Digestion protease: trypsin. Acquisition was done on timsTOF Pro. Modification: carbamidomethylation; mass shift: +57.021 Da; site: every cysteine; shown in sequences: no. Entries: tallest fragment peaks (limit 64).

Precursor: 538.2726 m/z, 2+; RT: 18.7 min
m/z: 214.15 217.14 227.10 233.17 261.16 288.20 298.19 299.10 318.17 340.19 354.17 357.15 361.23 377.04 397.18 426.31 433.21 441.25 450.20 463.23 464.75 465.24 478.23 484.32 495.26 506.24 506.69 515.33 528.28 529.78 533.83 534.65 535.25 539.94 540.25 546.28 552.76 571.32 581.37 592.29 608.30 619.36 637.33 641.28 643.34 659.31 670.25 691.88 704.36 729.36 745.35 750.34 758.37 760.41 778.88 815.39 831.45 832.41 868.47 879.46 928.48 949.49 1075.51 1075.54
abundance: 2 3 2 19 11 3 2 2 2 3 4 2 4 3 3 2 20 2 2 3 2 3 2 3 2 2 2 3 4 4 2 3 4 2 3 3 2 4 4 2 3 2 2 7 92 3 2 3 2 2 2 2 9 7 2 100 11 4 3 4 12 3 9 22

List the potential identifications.
FLGDPEEIR
Probability: 99%

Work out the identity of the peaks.
227.10 = internal PE, 233.17 = a2, 261.16 = b2, 288.20 = y2, 433.21 = b4, 464.75 = y8++, 528.28 = y4-H2O, 546.28 = y4, 643.34 = y5, 659.31 = b6, 758.37 = y6, 815.39 = y7, 928.48 = y8, 1075.54 = parent